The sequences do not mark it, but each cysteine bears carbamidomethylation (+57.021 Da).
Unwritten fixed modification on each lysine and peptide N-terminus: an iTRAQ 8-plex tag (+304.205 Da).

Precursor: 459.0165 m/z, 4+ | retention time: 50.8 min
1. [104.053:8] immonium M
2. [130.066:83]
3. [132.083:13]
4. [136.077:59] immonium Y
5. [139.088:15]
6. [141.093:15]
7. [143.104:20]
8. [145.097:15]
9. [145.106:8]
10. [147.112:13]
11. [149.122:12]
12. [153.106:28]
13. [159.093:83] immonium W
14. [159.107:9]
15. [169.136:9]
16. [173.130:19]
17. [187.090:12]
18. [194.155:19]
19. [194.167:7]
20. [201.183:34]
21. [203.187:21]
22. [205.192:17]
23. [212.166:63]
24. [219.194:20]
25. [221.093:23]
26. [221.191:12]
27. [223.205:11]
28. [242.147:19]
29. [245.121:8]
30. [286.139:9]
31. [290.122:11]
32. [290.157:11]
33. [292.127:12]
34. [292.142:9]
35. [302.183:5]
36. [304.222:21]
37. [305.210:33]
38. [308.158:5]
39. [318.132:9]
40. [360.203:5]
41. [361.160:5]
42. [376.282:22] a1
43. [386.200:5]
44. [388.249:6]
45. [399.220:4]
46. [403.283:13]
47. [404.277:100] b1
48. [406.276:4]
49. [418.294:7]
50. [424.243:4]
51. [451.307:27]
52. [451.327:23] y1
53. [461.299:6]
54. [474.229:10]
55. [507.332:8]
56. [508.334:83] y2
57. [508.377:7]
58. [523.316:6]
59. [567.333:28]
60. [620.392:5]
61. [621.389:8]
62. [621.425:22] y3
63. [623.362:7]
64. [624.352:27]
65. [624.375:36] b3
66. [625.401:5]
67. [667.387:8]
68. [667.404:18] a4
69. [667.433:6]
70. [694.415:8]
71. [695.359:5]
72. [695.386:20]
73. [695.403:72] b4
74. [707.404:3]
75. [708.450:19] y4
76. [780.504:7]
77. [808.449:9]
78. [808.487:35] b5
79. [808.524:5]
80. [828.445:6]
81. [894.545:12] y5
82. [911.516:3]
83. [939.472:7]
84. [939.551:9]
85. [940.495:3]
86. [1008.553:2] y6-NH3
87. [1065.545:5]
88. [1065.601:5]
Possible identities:
#1 VYGALMWSLGK - very high, 98%
Error: -6.0 ppm
Backbone bonds with an ion: 9 of 10
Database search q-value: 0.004

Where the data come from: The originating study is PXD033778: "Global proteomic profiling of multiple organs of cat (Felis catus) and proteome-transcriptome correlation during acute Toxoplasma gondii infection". Origin (species): Felis catus. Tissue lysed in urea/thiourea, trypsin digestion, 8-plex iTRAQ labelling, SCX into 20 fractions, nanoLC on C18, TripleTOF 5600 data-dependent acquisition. Recorded for this sample: time: 7 days post-infection. The peptides come from proteins digested with trypsin. Spectrometer: TripleTOF 5600.